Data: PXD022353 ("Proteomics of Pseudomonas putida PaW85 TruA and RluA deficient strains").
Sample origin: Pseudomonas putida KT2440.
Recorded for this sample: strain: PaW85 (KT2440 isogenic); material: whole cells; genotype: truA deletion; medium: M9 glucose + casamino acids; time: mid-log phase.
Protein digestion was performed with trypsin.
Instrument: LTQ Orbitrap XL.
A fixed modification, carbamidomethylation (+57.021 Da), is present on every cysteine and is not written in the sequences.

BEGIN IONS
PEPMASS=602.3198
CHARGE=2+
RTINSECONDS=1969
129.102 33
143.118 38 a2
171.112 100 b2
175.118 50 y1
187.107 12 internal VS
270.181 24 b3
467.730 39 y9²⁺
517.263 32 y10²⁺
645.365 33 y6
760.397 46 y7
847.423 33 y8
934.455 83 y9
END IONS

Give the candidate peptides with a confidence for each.
VAVSSN(deam)AEAAKR (confidence 0.98)

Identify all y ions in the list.
y1, y6, y7, y8, y9 and y10.